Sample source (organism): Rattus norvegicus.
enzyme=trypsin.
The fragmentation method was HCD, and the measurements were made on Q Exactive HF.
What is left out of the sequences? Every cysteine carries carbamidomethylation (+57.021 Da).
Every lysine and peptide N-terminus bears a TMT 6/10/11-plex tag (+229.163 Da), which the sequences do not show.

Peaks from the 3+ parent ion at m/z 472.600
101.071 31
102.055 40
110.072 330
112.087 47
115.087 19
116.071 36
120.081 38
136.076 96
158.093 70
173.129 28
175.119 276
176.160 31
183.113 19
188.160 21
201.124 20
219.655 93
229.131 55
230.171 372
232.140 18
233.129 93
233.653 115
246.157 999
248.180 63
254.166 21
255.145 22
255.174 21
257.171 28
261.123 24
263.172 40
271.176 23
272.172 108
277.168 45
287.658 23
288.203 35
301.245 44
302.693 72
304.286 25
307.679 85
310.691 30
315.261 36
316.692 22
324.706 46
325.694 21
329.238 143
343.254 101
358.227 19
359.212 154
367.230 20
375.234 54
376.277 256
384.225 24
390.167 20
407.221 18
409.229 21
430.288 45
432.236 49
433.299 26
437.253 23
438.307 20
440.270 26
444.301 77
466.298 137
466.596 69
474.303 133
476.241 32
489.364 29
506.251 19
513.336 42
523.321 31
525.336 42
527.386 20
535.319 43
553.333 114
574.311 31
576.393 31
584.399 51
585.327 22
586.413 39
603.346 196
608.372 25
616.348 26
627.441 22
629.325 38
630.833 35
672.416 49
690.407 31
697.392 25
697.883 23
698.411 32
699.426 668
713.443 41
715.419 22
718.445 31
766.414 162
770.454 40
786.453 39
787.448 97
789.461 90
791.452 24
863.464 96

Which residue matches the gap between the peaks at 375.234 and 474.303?
They sit 99.069 apart, and that matches valine (V) (residue mass 99.068).

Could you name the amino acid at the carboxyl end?
Arginine, R.

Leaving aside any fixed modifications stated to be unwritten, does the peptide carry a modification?
No, none to report.

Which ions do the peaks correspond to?
* 175.119 = y1 +R
* 288.203 = y2 +I
* 375.234 = y3 +S
* 474.303 = y4 +V
* 603.346 = y5 +E
* 766.414 = y6 +Y
* 863.464 = y7 +P
* 432.236 = y7^2
* 329.238 = b1 +V
* 466.298 = b2 +H
* 233.653 = b2^2
* 553.333 = b3 +S
* 277.168 = b3^2
* 325.694 = b4^2 +P
* 158.093 = y1-NH3
* 271.176 = y2-NH3
* 535.319 = b3-H2O
* 316.692 = b4-H2O^2
* 301.245 = a1
* 438.307 = a2
* 525.336 = a3
* 466.596 = parent-H2O^3
* 390.167 = internal-PYE
* 102.055 = imm(E)
* 110.072 = imm(H)
* 112.087 = imm(R-NH3)
* 136.076 = imm(Y)
* 230.171 = intact tag

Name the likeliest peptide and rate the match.
VHSPYEVSIR
Probability: 99%

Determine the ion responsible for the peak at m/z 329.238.
Peak at m/z 329.238, assigned b1: the first residue (V), charge 1+.